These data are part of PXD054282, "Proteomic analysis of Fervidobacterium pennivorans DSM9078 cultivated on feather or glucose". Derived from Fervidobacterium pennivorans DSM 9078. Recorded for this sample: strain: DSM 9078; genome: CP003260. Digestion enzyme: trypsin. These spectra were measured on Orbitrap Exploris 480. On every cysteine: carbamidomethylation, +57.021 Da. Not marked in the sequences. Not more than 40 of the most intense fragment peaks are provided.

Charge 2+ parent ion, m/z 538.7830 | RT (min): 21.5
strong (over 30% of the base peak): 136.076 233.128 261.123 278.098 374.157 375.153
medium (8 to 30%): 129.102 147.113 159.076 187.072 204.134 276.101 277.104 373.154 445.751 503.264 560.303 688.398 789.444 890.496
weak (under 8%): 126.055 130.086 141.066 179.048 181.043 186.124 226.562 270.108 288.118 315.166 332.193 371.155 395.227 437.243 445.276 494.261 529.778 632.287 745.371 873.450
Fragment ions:
129.10  y1-H2O
130.09  y1-NH3
147.11  y1
159.08  a2
186.12  y2-H2O
187.07  b2
204.13  y2
270.11  b3-H2O
288.12  b3
315.17  y3-NH3
332.19  y3
371.16  b4-H2O
395.23  y7^2
445.28  y4
445.75  y8^2
494.26  y9-H2O^2
503.26  y9^2
529.78  p-H2O^2
560.30  y5
632.29  b6
688.40  y6
745.37  b7
789.44  y7
890.50  y8
ID: ADTTKDLQGK (confidence 99%)
Mods: none; Calculated mass: 1075.5510 Da; Error: +0.5 ppm; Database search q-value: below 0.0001; Source protein: S-layer protein (Ferpe_1923, H9UEM9); Protein positions: 174-183; Species: Fervidobacterium pennivorans